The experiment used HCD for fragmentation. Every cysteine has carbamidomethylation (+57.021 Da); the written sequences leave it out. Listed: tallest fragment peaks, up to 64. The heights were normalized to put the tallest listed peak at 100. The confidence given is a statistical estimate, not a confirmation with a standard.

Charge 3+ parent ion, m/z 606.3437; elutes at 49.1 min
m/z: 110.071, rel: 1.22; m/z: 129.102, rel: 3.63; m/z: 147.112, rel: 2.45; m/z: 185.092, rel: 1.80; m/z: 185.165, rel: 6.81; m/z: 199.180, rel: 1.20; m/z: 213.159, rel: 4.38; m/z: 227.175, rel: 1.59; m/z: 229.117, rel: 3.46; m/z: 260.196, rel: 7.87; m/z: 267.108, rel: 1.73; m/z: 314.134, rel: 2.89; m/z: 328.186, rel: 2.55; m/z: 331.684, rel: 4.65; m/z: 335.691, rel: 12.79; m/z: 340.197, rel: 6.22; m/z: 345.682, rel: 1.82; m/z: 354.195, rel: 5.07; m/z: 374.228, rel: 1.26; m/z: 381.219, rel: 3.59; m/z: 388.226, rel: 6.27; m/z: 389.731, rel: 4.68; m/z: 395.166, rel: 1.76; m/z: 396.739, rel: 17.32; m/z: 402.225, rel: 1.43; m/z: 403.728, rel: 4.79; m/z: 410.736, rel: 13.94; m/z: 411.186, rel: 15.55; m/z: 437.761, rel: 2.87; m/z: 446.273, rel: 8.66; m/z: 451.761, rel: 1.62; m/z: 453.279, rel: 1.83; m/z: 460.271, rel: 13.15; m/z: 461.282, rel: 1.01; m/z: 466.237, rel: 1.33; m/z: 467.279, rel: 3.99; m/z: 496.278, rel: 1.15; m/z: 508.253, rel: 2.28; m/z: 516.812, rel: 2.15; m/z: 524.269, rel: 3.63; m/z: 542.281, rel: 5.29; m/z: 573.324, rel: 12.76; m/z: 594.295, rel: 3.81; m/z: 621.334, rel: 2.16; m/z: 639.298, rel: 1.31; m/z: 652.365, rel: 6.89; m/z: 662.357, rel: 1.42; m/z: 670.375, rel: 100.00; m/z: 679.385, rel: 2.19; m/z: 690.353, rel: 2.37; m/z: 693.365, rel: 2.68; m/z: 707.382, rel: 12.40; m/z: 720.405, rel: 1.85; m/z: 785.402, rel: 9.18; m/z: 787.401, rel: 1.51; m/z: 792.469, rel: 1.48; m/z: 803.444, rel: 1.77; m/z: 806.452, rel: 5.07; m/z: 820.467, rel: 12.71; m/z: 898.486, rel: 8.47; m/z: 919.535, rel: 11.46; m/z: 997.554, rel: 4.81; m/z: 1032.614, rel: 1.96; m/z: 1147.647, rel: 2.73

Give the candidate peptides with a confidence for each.
AKHEQILVLDPPTDLK (99%)

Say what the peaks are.
147.11 -> y1 | 260.20 -> y2 | 573.32 -> y5 | 670.38 -> y6 | 335.69 -> y6^2 | 785.40 -> y7 | 898.49 -> y8 | 997.55 -> y9 | 466.24 -> b4 | 594.30 -> b5 | 707.38 -> b6 | 354.20 -> b6^2 | 820.47 -> b7 | 410.74 -> b7^2 | 919.54 -> b8 | 460.27 -> b8^2 | 1032.61 -> b9 | 516.81 -> b9^2 | 1147.65 -> b10 | 129.10 -> y1-H2O | 652.37 -> y6-H2O | 690.35 -> b6-NH3 | 345.68 -> b6-NH3^2 | 803.44 -> b7-NH3 | 402.23 -> b7-NH3^2 | 451.76 -> b8-NH3^2 | 679.39 -> a6 | 792.47 -> a7 | 185.17 -> LV-CO internal | 199.18 -> IL-CO internal | 213.16 -> LV internal | 227.18 -> IL internal | 229.12 -> LD internal | 267.11 -> HE internal | 314.13 -> PTD internal | 328.19 -> VLD internal | 395.17 -> HEQ internal | 411.19 -> DPPT internal | 508.25 -> HEQI internal | 524.27 -> PPTDL internal | 110.07 -> imm H

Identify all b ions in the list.
b4, b5, b6, b7, b8, b9 and b10.